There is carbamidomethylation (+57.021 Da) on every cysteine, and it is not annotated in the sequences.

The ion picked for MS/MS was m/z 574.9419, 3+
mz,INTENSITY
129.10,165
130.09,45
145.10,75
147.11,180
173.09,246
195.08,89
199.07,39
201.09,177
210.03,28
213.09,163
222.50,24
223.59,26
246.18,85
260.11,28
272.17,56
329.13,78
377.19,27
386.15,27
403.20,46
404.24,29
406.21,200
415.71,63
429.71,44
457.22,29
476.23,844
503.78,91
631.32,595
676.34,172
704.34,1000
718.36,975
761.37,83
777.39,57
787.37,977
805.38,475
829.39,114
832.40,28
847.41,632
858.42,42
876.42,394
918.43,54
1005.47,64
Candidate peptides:
* RGFDVETAESGPACVK (confidence 0.99)
Modified residues: only the fixed ones
Monoisotopic mass: 1721.8043 Da
Mass error: -0.2 ppm
Share of listed intensity explained: 91%
Cleavages seen: 9 of 15
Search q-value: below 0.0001
Protein match: Putative signal transduction response regulator, receiver domain (NVIE_0132, A0A060HFD6)
Protein positions: 162-177
Residues whose order the peaks leave open: R1-D4, V5-E6, G11-A13
Interpreted peaks: b6 704.34; b7-H2O 787.37; y7 718.36; b4 476.23; y8 847.41; y6 631.32; b7 805.38; b8 876.42; internal TA 173.09; y3 406.21; y1 147.11; internal AE 201.09; a6 676.34; y1-H2O 129.10; y8-H2O 829.39; y2 246.18; internal PAC 329.13; internal TA-CO 145.10; b9 1005.47; a7 777.39; y9 918.43; b7++ 403.20; y1-NH3 130.09; b8-H2O++ 429.71; b8-H2O 858.42; internal CV 260.11; internal GPAC 386.15

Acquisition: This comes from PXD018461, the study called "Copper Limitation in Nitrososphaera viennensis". Source species: Nitrososphaera viennensis EN76. Recorded for this sample: strain: EN76; material: cells; treatment: copper limitation (TETA chelator); time: 13 days; extract: TRIzol protein extract. Proteins were proteolysed with trypsin. Spectrometer: Q Exactive Plus. Fragments with a clear isotope pattern were recalculated as singly charged ions.